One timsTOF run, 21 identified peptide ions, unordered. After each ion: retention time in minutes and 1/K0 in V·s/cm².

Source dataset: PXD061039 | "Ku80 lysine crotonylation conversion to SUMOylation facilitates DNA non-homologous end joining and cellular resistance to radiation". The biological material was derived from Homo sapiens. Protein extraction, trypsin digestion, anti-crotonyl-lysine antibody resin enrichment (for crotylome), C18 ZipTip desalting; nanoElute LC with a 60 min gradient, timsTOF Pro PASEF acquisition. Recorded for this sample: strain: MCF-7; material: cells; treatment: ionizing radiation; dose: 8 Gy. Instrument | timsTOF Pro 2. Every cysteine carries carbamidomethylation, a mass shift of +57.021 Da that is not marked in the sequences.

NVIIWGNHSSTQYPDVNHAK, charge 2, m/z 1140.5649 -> 1/K0 1.265, RT 26.0 min
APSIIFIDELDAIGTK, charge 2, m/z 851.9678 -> 1/K0 1.113, RT 79.2 min
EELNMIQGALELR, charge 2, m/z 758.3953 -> 1/K0 1.037, RT 62.5 min
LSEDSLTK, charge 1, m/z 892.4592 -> 1/K0 1.130, RT 26.9 min
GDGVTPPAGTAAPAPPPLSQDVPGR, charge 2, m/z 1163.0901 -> 1/K0 1.232, RT 43.1 min
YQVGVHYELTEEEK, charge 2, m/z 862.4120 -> 1/K0 1.091, RT 24.9 min
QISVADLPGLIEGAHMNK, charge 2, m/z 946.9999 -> 1/K0 1.198, RT 62.5 min
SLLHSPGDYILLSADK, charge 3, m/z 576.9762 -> 1/K0 0.835, RT 51.3 min
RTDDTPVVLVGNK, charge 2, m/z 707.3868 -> 1/K0 0.999, RT 17.2 min
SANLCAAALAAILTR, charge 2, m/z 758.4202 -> 1/K0 1.127, RT 74.2 min
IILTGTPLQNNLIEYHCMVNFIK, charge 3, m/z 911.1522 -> 1/K0 1.095, RT 76.8 min
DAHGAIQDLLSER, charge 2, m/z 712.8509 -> 1/K0 1.002, RT 40.9 min
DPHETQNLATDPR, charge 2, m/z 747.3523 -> 1/K0 1.007, RT 7.4 min
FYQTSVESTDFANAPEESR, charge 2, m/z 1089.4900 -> 1/K0 1.202, RT 35.6 min
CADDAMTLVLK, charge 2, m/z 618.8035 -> 1/K0 0.934, RT 41.7 min
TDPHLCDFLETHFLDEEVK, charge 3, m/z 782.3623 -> 1/K0 0.950, RT 63.7 min
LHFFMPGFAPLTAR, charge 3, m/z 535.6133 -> 1/K0 0.851, RT 67.2 min
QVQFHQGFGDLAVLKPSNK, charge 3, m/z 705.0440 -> 1/K0 0.976, RT 38.6 min
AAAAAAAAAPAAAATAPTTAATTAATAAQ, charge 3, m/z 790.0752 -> 1/K0 1.135, RT 41.0 min
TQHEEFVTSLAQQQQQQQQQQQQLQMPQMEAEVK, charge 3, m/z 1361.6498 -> 1/K0 1.146, RT 48.5 min
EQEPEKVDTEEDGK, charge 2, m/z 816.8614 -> 1/K0 1.033, RT 5.6 min